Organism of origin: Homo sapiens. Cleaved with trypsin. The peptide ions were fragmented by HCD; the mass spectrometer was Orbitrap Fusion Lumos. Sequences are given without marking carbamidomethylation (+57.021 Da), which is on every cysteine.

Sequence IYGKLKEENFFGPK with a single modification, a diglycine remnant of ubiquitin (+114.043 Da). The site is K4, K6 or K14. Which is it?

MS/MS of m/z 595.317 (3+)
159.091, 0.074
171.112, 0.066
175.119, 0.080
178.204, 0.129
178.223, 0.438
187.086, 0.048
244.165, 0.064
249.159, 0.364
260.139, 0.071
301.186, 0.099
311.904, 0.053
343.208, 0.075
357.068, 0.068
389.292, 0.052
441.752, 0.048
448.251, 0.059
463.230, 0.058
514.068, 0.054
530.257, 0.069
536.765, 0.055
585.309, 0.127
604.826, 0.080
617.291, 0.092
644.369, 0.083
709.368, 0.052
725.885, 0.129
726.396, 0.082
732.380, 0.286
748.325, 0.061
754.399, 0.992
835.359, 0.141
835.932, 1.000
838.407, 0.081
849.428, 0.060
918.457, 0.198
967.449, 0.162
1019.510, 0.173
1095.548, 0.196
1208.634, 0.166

Result: site K4, IYGK[GG]LKEENFFGPK. K4, not K6, is consistent with y10(2+) at 604.826, y9 at 1095.548 and y10 at 1208.634. There is a fit between y8 at 967.449, y9 at 1095.548 and y10 at 1208.634 and K4, and none between y8 at 967.449, y9 at 1095.548 and y10 at 1208.634 and K14.

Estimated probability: 0.99
Fragment annotation:
y2 244.165
y3 301.186
y4 448.251
y6 709.368
y7 838.407
y8 967.449
y9 1095.548
y10 1208.634
y10(2+) 604.826
y11(2+) 725.885
y12(2+) 754.399
y13(2+) 835.932
a2 249.159
internal-YGK[GG] 463.230